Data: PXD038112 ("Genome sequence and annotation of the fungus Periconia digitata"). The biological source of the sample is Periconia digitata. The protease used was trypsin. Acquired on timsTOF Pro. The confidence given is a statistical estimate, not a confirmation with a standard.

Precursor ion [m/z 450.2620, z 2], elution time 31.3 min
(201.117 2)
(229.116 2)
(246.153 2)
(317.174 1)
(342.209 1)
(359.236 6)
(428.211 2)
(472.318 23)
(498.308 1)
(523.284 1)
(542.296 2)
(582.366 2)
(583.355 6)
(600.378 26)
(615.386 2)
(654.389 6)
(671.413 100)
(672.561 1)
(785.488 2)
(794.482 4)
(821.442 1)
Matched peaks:
| m/z | ion |
|---|---|
| 246.15 | y2 |
| 359.24 | y3 |
| 472.32 | y4 |
| 600.38 | y5 |
| 671.41 | y6 |
| 229.12 | b2 |
| 428.21 | b4 |
| 342.21 | y3-NH3 |
| 583.36 | y5-NH3 |
| 654.39 | y6-NH3 |
| 523.28 | b5-H2O |
Candidate sequences: {"DIAQLLAR": "99%"}
Modifications: none
Monoisotopic mass: 898.5236 Da
Bonds covered: 5 of 7
Order not fixed by the main ion series: D1-I2, A7-R8